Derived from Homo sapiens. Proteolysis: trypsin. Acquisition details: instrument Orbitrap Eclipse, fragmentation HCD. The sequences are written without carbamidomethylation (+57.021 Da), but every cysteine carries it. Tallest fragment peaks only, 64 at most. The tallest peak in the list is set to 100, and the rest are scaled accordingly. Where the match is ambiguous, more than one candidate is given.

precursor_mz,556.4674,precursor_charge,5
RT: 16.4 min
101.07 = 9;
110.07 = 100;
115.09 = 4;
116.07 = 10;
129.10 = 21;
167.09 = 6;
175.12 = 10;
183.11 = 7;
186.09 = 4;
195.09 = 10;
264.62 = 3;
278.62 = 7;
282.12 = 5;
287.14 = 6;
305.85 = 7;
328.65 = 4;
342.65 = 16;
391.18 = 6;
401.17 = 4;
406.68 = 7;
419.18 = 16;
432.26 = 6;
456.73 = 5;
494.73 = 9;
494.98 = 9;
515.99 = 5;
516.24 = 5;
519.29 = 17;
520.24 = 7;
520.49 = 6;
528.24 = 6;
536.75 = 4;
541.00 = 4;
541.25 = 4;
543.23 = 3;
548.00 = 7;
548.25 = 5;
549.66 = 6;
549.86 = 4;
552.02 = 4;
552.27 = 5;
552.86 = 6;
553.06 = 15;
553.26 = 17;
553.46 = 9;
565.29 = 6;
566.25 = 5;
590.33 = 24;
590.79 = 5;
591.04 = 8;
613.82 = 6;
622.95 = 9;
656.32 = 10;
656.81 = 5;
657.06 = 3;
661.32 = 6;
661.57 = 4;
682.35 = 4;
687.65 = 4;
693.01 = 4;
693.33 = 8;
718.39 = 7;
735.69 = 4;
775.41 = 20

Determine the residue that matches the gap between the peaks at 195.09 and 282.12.
The step is 87.03; serine (S) has residue mass 87.03 and matches it.

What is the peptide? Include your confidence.
HGSHHQQSADSSRHSGIGHGQASSAVR - almost certain

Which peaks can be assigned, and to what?
101.07	immonium Q
110.07	immonium H
167.09	a2
175.12	y1
186.09	int GQ
195.09	b2
278.62	b5^2+
282.12	b3
287.14	int QSA
342.65	b6^2+
391.18	a4
401.17	b4-H2O
406.68	b7^2+
419.18	b4
432.26	y4
456.73	y9^2+
519.29	y5
543.23	b10^2+
552.86	precursor-H2O^5+
553.06	precursor-NH3^5+
553.26	precursor-NH3^5+ isotope
553.46	precursor-NH3^5+ 2nd isotope
565.29	y17^3+
566.25	b16^3+
590.33	y6
613.82	y13^2+
622.95	b18^3+
656.32	y20^3+
682.35	y14^2+
718.39	y7
775.41	y8

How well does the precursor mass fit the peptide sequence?
+6.0 ppm, based on a calculated m/z of 556.4641.

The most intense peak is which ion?
m/z 110.07 is immonium H: the immonium ion of histidine.

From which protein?
Filaggrin (FLG, P20930), residues 2330 to 2356.

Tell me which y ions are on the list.
y1, y4, y5, y6, y7, y8, y9, y13, y14, y17 and y20.